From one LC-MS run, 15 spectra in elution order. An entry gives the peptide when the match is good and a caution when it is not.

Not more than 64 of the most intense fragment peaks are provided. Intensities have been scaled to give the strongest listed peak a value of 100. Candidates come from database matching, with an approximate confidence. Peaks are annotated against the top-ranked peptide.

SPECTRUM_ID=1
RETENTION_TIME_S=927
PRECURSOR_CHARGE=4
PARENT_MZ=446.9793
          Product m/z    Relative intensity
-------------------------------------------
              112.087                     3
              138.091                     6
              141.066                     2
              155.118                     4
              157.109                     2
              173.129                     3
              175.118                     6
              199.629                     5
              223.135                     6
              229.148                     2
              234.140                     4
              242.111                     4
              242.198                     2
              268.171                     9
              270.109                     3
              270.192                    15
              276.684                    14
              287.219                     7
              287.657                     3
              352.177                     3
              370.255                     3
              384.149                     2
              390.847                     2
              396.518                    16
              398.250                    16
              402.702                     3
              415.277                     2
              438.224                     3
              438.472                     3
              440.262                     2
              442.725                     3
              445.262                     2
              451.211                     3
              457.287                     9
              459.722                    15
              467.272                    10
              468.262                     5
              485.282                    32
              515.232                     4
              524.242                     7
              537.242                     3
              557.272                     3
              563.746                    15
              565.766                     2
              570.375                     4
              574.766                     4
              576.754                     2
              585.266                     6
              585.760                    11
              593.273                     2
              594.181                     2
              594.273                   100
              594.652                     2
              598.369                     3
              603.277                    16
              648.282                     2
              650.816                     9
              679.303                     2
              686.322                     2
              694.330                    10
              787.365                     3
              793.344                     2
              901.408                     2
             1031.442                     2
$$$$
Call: unidentified
Neutral mass: 1783.888 Da

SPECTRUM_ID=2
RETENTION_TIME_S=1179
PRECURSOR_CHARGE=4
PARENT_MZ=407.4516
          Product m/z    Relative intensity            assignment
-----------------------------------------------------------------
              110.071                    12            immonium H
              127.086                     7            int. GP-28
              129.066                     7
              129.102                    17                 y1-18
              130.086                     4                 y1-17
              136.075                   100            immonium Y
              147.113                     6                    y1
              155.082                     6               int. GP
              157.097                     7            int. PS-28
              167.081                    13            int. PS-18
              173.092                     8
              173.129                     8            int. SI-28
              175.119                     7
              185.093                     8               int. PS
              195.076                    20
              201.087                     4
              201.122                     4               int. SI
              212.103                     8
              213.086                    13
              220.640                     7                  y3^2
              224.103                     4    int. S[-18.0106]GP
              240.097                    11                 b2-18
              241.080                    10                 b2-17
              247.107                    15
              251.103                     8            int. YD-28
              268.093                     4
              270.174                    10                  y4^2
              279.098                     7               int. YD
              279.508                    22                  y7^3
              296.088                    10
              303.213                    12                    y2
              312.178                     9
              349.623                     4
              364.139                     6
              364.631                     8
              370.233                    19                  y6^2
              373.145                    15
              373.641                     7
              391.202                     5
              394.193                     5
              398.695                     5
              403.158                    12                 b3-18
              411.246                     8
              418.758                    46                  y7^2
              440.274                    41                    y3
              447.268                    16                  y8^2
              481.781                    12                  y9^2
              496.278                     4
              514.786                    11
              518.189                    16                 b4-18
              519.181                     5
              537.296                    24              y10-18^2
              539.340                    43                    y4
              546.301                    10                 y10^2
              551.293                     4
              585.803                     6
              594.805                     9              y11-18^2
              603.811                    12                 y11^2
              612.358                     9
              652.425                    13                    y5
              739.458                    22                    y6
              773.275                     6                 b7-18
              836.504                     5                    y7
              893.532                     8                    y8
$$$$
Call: QEYDES[-18.0106]GPSIVHRK
Estimated confidence: 85%
Other possibilities: -
Modified residues: dehydration on S6
Neutral mass: 1625.777 Da

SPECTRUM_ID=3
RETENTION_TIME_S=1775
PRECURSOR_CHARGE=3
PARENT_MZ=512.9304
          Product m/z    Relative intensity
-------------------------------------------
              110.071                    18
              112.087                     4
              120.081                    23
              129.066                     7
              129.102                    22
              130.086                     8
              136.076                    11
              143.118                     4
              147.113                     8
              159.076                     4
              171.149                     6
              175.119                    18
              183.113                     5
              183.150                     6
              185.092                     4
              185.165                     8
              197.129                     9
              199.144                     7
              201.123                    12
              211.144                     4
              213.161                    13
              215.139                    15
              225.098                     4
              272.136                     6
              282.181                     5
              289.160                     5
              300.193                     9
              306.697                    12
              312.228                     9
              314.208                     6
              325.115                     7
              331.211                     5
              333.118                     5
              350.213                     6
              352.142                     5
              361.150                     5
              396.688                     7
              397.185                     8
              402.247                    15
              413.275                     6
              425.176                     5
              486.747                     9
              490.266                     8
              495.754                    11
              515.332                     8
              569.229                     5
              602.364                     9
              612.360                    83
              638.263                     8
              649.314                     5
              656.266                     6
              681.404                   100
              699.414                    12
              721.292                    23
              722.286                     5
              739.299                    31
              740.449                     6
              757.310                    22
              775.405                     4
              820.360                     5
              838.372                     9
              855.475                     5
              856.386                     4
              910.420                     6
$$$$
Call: no peptide assigned
Neutral mass: 1535.769 Da

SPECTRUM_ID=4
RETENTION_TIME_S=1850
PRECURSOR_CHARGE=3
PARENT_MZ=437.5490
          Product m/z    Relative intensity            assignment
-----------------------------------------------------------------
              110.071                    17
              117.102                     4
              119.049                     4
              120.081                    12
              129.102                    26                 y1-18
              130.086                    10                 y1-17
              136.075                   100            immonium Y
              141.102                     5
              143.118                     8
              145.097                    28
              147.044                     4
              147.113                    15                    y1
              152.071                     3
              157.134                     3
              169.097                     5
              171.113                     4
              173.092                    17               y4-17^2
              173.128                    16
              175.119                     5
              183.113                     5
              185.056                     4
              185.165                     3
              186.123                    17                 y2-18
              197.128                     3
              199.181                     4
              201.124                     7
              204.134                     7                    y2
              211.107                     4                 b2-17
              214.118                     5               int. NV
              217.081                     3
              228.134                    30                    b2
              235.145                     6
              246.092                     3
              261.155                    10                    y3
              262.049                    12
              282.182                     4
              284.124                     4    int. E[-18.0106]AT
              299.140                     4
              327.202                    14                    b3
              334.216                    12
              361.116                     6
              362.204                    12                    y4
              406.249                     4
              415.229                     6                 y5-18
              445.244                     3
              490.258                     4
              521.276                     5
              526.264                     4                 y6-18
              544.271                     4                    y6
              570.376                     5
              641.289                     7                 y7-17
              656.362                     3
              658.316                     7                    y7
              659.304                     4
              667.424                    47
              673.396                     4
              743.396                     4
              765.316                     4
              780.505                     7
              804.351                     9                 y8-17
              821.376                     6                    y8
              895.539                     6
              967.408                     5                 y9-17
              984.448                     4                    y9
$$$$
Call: INVYYNE[-18.0106]ATGGK
Estimated confidence: 65%
Other possibilities: INVYYNEAT[-18.0106]GGK - 15%
Neutral mass: 1309.625 Da

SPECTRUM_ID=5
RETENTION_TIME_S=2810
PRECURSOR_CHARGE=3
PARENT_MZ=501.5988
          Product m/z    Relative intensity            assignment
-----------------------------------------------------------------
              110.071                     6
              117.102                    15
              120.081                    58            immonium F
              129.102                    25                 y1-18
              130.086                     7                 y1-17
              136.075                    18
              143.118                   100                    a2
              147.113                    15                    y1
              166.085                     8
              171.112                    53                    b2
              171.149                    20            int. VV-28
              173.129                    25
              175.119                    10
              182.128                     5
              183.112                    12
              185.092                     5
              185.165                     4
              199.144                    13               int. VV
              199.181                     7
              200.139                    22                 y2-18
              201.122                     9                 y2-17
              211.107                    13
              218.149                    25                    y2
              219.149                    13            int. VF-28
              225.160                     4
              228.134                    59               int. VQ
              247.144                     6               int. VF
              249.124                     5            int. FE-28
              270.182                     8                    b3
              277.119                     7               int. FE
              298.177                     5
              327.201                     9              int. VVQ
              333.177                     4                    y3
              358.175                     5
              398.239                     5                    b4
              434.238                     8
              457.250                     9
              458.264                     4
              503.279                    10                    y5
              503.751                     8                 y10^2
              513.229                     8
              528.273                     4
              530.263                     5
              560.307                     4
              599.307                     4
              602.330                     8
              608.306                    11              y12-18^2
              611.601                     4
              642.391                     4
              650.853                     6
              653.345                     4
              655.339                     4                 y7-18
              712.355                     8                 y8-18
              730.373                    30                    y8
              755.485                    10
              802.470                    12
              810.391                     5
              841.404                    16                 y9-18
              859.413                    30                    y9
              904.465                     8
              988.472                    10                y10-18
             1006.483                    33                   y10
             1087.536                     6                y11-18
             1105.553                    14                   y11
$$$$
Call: AVVQVFEGT[-18.0106]SGIDAK
Estimated confidence: 60%
Other possibilities: AVVQVFEGTS[-18.0106]GIDAK - 30%
Neutral mass: 1501.775 Da

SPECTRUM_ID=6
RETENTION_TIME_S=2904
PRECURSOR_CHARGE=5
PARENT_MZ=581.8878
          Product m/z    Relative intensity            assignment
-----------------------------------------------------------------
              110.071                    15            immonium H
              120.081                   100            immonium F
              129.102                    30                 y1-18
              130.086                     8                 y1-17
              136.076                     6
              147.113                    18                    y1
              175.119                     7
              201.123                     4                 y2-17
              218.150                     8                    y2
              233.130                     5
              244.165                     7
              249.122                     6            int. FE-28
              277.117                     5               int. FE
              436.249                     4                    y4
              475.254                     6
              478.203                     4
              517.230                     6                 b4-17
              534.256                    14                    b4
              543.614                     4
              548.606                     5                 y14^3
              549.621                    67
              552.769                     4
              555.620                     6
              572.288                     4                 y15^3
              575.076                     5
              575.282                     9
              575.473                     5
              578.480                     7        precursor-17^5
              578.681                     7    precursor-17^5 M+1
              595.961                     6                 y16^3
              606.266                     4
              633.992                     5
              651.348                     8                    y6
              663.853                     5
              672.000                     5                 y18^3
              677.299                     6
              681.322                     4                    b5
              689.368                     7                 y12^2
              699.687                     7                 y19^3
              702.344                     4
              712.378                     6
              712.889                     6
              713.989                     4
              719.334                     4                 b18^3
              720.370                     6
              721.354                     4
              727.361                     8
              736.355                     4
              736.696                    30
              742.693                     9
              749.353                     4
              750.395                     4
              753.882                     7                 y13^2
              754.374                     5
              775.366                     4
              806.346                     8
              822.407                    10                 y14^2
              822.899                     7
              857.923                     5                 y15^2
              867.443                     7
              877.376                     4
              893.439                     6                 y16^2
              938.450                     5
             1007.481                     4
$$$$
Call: KFEEFQT[-18.0106]DLAAHEERVNEVSQFAAK
Estimated confidence: 60%
Other possibilities: KFEEFQTD[-18.0106]LAAHEERVNEVSQFAAK - 25%
Protein match: Spectrin alpha chain, non-erythrocytic 1 (Sptan1, P16546)
Protein positions: 190-214
Organism: Mus musculus
Neutral mass: 2904.403 Da

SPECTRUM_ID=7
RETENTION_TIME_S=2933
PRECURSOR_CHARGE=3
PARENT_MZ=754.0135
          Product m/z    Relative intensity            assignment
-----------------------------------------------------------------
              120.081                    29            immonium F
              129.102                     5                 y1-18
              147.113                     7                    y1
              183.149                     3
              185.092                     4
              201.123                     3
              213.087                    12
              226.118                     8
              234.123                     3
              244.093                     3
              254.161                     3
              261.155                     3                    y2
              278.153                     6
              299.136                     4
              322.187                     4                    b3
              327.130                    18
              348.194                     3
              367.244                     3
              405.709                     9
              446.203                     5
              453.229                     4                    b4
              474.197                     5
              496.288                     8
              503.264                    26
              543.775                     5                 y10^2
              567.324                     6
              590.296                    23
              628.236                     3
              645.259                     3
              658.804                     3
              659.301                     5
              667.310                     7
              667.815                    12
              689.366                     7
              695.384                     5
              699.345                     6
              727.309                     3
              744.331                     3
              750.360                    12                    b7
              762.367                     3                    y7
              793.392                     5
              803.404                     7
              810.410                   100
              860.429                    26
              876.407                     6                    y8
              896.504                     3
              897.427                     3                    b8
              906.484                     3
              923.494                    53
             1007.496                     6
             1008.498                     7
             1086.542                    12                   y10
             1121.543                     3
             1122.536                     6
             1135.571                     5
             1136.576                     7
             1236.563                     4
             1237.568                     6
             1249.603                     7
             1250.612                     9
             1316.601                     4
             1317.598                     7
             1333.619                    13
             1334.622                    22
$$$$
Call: AHIMPAEFSSCPLNSDEAVNK
Estimated confidence: 90%
Other possibilities: -
Modified residues: none
Neutral mass: 2259.019 Da

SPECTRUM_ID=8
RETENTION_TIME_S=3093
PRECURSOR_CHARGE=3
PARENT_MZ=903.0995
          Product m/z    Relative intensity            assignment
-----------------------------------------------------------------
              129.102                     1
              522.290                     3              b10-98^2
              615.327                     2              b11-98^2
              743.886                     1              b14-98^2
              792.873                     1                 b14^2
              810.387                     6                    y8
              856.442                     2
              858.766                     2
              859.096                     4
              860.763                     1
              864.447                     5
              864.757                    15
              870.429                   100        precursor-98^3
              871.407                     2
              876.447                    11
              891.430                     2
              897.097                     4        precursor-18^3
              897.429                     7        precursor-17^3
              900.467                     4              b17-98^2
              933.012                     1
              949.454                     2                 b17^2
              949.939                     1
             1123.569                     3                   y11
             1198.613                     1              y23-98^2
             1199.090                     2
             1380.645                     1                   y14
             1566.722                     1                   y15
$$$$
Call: GRGLSLSRFS[+79.9663]WGAEGQKPGFGYGGR
Estimated confidence: 20%
Other possibilities: GRGLS[+79.9663]LSRFSWGAEGQKPGFGYGGR - 20%; GRGLSLS[+79.9663]RFSWGAEGQKPGFGYGGR - 20%
Neutral mass: 2706.277 Da

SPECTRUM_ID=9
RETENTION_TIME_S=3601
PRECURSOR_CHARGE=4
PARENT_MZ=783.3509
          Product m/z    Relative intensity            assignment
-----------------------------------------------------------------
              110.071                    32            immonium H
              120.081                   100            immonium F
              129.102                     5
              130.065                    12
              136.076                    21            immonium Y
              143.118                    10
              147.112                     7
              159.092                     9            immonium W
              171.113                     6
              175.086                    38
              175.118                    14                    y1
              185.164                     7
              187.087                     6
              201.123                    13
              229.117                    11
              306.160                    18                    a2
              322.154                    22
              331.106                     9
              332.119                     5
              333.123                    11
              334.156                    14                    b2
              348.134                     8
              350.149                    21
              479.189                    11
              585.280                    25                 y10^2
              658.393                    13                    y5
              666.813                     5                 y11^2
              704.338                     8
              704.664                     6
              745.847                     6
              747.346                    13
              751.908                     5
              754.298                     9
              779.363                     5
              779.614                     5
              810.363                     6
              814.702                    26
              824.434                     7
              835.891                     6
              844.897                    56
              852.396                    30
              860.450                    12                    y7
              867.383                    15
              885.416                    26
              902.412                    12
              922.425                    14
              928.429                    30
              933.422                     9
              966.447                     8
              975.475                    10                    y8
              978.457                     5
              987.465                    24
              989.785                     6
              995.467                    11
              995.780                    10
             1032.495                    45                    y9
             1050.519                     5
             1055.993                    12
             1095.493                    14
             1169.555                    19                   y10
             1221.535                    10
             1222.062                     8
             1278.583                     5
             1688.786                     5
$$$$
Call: FWEVIS[+27.9949]DEHGIDPTGSYHGDSDLQLER
Estimated confidence: 15%
Other possibilities: FWEVISDEHGIDPTGS[+27.9949]YHGDSDLQLER - 15%; FWEVISDEHGIDPT[+27.9949]GSYHGDSDLQLER - 10%
Neutral mass: 3129.374 Da

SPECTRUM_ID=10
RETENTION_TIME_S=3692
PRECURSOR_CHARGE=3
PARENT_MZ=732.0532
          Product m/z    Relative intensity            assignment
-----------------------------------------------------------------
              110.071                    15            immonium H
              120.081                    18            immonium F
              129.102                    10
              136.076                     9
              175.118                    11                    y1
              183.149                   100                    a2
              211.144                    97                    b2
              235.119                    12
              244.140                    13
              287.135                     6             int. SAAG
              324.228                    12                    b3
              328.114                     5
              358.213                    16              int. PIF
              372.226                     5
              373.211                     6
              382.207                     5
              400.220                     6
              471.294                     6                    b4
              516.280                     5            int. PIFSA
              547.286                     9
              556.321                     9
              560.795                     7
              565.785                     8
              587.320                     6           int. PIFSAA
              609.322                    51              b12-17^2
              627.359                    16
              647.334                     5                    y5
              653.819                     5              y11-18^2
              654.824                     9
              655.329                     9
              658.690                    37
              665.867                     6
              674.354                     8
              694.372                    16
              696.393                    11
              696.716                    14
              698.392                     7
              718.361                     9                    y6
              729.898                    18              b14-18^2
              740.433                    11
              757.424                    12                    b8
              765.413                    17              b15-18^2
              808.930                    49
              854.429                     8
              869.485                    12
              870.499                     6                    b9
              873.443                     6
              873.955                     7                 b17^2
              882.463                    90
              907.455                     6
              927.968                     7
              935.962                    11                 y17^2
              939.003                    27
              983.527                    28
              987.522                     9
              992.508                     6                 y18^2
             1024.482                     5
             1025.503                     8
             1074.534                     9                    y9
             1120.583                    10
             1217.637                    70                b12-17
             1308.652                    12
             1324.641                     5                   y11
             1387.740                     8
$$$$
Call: IPIFSAAGLPH[+15.9949]NEIAAQIC[+57.0215]R
Estimated confidence: 40%
Other possibilities: IPIFSAAGLP[+15.9949]HNEIAAQIC[+57.0215]R - 25%
Neutral mass: 2193.138 Da

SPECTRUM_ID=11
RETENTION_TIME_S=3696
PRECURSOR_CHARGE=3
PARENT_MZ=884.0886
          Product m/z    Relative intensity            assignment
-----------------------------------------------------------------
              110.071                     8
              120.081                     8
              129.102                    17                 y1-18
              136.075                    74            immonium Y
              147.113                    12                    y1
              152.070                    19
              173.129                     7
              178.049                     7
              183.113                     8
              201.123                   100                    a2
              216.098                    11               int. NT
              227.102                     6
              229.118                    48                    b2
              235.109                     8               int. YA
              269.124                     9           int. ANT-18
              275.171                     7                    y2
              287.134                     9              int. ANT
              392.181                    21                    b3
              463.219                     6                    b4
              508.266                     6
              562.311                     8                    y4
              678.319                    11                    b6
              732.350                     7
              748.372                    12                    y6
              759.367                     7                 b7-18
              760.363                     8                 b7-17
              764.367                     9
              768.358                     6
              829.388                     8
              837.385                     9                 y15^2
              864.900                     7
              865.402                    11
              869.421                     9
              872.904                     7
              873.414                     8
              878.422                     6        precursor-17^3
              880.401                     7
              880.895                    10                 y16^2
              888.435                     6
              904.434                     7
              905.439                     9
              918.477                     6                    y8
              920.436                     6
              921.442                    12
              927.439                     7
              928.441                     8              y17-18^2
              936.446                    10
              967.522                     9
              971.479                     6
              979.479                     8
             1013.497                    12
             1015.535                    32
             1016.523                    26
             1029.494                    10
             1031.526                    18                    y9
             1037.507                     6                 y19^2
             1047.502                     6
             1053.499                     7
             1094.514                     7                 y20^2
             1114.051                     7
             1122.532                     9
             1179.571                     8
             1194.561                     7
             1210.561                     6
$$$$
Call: DLYANTVLSGGTTM[+31.9898]YP[+15.9949]GIADRMQK
Estimated confidence: 40%
Other possibilities: -
Neutral mass: 2649.244 Da

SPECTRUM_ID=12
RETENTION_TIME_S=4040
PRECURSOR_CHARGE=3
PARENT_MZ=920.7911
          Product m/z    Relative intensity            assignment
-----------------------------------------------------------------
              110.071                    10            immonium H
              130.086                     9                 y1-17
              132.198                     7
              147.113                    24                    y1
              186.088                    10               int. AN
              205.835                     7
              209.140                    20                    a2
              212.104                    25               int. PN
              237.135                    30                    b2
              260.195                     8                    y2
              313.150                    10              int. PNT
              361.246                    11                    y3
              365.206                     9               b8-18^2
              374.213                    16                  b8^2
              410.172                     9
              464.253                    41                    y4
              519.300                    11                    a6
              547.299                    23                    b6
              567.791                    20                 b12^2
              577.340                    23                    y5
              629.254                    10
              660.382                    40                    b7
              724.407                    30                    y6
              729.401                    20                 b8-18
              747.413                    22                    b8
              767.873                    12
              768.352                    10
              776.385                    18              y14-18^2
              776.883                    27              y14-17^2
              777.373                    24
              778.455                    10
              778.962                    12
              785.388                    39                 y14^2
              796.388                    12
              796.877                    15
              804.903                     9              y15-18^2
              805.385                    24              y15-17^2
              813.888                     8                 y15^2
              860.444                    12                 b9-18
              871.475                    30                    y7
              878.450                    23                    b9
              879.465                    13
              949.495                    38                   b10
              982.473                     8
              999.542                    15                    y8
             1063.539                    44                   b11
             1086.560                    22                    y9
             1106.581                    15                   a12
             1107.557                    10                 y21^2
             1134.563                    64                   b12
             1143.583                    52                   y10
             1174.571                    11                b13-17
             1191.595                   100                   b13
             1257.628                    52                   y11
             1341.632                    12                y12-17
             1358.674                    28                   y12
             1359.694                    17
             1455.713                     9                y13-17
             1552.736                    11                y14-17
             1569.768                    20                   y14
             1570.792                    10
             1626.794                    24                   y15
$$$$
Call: HVGPGVLSMANAGPNTNGSQFFICTIK
Estimated confidence: 99%
Other possibilities: -
Modified residues: none
Neutral mass: 2759.351 Da

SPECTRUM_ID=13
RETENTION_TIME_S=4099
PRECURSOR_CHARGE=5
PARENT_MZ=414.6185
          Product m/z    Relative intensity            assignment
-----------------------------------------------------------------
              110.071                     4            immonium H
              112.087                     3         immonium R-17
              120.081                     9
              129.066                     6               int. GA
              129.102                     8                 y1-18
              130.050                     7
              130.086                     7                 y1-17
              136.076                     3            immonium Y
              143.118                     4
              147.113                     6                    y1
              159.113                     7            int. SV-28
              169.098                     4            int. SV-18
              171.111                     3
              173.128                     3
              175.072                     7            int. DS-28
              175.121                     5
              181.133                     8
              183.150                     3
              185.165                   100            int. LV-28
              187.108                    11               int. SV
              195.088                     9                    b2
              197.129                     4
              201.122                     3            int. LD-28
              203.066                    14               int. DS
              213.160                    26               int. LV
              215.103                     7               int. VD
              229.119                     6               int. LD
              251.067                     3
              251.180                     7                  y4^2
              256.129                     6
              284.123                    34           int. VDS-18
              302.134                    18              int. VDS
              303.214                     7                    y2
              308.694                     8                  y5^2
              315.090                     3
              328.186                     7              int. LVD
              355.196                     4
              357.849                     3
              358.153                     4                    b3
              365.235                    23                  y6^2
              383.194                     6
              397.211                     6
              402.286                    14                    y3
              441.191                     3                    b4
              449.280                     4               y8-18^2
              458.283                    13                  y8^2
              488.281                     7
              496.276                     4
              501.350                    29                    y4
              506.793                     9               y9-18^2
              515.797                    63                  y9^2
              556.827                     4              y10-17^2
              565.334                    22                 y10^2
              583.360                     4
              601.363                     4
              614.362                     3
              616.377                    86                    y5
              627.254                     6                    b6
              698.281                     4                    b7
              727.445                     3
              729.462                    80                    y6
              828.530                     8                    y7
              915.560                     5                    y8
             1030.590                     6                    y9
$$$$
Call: GHYT[-18.0106]EGAELVDSVLDVVRK
Estimated confidence: 65%
Other possibilities: GHYTE[-18.0106]GAELVDSVLDVVRK - 20%
Neutral mass: 2068.056 Da

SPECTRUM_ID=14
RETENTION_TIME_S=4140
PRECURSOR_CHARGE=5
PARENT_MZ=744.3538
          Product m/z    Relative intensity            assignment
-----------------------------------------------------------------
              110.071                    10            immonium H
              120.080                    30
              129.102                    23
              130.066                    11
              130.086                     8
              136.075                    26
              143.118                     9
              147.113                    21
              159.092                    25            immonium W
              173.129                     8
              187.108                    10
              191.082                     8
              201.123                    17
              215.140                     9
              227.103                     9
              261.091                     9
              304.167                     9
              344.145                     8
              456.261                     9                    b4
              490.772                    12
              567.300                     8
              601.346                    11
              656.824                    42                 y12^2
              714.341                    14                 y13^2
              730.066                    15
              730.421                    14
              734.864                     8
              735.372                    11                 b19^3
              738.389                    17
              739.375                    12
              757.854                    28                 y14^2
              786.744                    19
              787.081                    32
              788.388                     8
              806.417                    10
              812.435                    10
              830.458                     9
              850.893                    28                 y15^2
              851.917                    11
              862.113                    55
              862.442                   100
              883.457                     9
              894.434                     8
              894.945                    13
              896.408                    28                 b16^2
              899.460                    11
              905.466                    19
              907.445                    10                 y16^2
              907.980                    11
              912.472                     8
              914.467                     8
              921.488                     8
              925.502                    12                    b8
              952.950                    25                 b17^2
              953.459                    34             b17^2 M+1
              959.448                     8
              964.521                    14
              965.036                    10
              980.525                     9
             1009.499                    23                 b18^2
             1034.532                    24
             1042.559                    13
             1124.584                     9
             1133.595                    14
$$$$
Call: ALDRLQEVPHEGPMCDLLWSDPDDRGGWGISPR
Estimated confidence: 90%
Other possibilities: -
Modified residues: none
Neutral mass: 3716.733 Da

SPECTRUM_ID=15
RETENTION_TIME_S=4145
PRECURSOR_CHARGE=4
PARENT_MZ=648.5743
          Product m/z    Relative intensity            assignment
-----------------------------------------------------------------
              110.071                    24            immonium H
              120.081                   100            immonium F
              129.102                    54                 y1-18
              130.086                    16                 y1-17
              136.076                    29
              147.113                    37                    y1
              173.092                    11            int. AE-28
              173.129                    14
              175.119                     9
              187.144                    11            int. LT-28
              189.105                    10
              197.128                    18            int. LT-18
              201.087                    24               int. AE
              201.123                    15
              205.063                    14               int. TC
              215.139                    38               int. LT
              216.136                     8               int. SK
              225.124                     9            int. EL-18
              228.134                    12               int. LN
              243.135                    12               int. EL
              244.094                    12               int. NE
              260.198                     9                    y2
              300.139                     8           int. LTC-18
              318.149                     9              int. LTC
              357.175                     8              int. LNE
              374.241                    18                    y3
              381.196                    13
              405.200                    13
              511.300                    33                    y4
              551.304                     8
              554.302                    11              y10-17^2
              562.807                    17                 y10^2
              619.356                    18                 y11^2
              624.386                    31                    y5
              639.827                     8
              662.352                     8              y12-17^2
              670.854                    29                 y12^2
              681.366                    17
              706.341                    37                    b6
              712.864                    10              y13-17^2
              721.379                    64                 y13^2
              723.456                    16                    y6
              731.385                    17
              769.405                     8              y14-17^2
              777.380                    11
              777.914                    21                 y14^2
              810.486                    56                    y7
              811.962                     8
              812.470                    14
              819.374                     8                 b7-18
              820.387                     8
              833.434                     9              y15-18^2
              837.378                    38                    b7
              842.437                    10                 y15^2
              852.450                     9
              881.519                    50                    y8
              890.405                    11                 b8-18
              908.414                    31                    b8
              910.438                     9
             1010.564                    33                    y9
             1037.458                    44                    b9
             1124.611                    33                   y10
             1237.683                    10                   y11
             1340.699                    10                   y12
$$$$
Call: FSKVEDMAELTCLNEASVLHNLK
Estimated confidence: 99%
Other possibilities: -
Modified residues: none
Neutral mass: 2590.268 Da

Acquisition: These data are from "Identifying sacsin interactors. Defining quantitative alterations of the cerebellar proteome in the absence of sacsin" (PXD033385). Species listed for the study: Homo sapiens and Mus musculus. The sample: strain: C57BL/6; material: cerebellum; genotype: wild type; extract: whole tissue lysate (8 M urea); method: Orbitrap Exploris 480. Digest: trypsin. The fragments were produced by HCD.